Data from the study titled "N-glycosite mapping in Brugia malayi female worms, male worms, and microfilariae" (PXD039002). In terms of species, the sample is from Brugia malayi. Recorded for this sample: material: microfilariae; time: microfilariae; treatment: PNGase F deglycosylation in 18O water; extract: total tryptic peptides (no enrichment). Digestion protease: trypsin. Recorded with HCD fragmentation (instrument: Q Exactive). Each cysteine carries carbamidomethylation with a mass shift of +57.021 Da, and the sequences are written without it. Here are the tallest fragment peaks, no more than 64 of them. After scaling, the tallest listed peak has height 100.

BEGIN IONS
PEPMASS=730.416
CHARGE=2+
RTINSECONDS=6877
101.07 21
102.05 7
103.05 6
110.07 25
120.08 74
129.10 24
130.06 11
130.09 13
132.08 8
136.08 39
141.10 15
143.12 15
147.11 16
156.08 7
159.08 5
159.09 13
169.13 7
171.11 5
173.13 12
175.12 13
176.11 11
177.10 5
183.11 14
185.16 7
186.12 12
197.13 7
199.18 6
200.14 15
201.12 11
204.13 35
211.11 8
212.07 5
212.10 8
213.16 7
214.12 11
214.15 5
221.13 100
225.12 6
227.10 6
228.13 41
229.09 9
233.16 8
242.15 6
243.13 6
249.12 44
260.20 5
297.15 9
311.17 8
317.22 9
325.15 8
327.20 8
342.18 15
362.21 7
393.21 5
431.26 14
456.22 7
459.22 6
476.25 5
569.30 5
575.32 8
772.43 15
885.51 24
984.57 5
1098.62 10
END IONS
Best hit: TFLNVINNINIGK
Estimated confidence: confident
PTMs: none
Theoretical neutral mass: 1458.8195 Da
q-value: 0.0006
Source protein: Phosphoglycerate kinase (bma-pgk-1, A0A0H5S3P5)
Protein positions: 241-253
Organism: Brugia malayi
Neutral mass: 1458.817 Da
Cleavage: one end was not made by the enzyme
Residues the ladder does not order: T1-F2, N7-I9
Labelled peaks: {"221.13": "a2", "120.08": "imm F", "249.12": "b2", "228.13": "internal-LN", "204.13": "y2", "129.10": "y1-H2O", "885.51": "y8", "147.11": "y1", "200.14": "internal-LN-CO", "772.43": "y7", "143.12": "internal-IG-CO", "342.18": "internal-INN", "431.26": "y4", "130.09": "y1-NH3", "186.12": "y2-H2O", "214.12": "internal-NV", "1098.62": "y10", "317.22": "y3", "229.09": "internal-NN", "327.20": "internal-LNV", "575.32": "b5", "185.16": "internal-VI-CO", "362.21": "b3", "213.16": "internal-VI", "456.22": "internal-NNIN", "459.22": "b4-NH3", "476.25": "b4", "171.11": "internal-IG", "984.57": "y9"}